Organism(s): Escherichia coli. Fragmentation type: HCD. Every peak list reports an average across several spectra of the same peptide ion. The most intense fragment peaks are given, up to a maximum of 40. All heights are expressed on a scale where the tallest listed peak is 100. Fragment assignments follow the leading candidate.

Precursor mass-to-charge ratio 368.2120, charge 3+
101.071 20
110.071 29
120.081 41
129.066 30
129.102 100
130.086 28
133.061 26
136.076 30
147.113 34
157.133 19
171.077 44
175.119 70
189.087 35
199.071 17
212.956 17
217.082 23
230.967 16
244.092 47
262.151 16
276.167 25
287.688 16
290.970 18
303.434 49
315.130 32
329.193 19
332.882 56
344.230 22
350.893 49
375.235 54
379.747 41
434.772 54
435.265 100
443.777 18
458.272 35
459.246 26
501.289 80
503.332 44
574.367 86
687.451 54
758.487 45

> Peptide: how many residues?
Length: 10 residues.

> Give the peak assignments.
{"imm(Q)": 101.071, "y1": 175.119, "a2": 189.087, "b2-18": 199.071, "b2": 217.082, "internal DQ": 244.092, "y2": 276.167, "y5^2": 287.688, "internal DQA": 315.130, "y6^2": 344.230, "y3": 375.235, "y7^2": 379.747, "y8-18^2": 434.772, "y8-17^2": 435.265, "y8^2": 443.777, "y9^2": 501.289, "y4": 503.332, "y5": 574.367, "y6": 687.451, "y7": 758.487}

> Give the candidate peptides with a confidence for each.
1) TDQALAKVTR (99%)

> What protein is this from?
Uncharacterized lipoprotein YajG (yajG, P0ADA5), residues 54 to 63.

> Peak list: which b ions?
b2.

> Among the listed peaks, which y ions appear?
y1, y2, y3, y4, y5, y6, y7, y8 and y9.

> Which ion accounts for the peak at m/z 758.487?
m/z 758.487 is assigned as y7, that is, the last 7 residues (ALAKVTR), charge 1+.